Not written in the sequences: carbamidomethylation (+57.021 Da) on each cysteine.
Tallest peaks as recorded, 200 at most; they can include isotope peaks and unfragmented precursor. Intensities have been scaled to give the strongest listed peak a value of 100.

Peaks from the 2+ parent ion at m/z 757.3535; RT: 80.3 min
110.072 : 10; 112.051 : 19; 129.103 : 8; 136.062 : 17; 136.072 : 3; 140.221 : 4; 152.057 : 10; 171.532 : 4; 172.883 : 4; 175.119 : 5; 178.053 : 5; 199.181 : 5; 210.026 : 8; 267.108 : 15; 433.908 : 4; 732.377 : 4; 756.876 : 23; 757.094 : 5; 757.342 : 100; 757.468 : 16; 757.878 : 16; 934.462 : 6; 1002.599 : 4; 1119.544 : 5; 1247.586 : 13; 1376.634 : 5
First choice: HEQNAAMMAQGIGR, probability 90%
Modifications: none | Chemical formula: C60H100N22O20S2 | Error: -0.1 ppm | Matched intensity: 20% | Bonds covered: 6 of 13 | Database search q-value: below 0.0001 | Observed mass: 1512.692 Da | Order taken from the database: N4-A5, A6-M7, M8-G13
Interpreted peaks: 175.12 (y1); 732.38 (y7); 934.46 (y9); 1119.54 (y11); 1247.59 (y12); 1376.63 (y13); 267.11 (b2); 110.07 (imm H)

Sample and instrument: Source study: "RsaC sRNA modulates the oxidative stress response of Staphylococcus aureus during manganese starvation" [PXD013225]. This sample is of Staphylococcus aureus origin. Sample conditions: material: cytoplasmic proteins; method: label-free nanoLC-MS/MS. The digest was prepared with trypsin.